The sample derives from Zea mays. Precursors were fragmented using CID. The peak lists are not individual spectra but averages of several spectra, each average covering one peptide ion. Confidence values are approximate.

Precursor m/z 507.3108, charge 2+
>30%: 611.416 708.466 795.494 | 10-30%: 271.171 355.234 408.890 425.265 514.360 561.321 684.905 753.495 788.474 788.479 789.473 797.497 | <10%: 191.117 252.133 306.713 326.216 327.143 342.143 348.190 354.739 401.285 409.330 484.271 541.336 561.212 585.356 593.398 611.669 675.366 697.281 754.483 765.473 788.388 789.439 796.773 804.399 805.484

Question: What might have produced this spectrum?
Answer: AFSPPLLLR 99%

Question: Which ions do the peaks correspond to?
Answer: 191.117 a2 | 271.171 y2-NH3 | 354.739 y6^2 | 401.285 y3 | 514.360 y4 | 611.416 y5 | 708.466 y6 | 795.494 y7

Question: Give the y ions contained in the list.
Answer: y3, y4, y5, y6 and y7.

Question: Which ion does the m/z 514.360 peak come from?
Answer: That's y4 at m/z 514.360, in other words the last 4 residues (LLLR), charge 1+.